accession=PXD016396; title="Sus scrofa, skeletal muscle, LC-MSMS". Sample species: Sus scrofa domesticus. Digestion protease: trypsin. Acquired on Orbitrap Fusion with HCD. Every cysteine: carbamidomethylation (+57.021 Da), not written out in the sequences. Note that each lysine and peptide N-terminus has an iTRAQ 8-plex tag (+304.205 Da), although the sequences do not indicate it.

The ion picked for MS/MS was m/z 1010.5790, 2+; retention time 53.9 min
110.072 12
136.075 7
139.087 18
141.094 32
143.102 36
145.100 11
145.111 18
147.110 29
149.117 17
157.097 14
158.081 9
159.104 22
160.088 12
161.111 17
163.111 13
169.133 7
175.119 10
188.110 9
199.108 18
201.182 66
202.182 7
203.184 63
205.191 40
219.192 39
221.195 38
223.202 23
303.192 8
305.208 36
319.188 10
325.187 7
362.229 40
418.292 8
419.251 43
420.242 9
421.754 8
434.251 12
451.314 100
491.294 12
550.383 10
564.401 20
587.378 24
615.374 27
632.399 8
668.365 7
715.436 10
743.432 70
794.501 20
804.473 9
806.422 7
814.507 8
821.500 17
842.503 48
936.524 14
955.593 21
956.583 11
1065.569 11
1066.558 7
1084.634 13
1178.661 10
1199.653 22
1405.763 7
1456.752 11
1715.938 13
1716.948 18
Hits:
1. GGPVQVLEDQELK	0.99
Calculated monoisotopic mass: 2019.1462 Da
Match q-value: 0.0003
Stretches of unproven order: P3-V4, Q10-E11
Labelled peaks: 451.31 = y1, 564.40 = y2, 821.50 = y4, 936.52 = y5, 1065.57 = y6, 1178.66 = y7, 1405.76 = y9, 362.23 = b1, 419.25 = b2, 615.37 = b4, 743.43 = b5, 842.50 = b6, 955.59 = b7, 1084.63 = b8, 1199.65 = b9, 1456.75 = b11, 804.47 = y4-NH3, 587.38 = a4, 715.44 = a5, 814.51 = a6, 325.19 = int PVQ